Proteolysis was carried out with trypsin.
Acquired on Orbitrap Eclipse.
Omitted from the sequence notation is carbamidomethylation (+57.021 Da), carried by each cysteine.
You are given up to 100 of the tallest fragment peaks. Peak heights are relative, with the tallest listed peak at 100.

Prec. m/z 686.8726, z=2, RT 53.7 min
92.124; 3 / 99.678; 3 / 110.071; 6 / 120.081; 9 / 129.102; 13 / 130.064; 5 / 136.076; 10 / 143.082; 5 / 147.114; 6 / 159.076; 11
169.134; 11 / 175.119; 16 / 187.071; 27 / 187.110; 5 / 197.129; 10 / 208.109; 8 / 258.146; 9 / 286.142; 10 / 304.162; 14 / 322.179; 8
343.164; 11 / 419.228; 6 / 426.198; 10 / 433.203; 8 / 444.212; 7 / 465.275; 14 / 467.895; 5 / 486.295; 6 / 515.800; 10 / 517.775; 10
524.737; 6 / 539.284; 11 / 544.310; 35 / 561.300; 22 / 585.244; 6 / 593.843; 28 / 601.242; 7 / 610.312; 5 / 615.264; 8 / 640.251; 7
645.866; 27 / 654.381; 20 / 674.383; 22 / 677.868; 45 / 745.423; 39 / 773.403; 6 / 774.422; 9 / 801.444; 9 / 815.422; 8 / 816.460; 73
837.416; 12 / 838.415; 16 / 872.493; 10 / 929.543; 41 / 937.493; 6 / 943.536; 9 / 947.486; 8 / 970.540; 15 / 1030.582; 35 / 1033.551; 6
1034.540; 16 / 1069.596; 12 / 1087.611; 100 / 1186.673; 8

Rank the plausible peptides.
DAVGTLAALKEER [0.99]

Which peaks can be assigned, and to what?
175.119: y1; 304.162: y2; 433.203: y3; 561.300: y4; 674.383: y5; 745.423: y6; 816.460: y7; 929.543: y8; 465.275: y8^2; 1030.582: y9; 515.800: y9^2; 1087.611: y10; 544.310: y10^2; 1186.673: y11; 593.843: y11^2; 187.071: b2; 286.142: b3; 343.164: b4; 444.212: b5; 1069.596: b11; 426.198: b5-H2O; 539.284: b6-H2O; 610.312: b7-H2O; 159.076: a2; 258.146: a3; 677.868: prec-H2O^2; 143.082: internal AA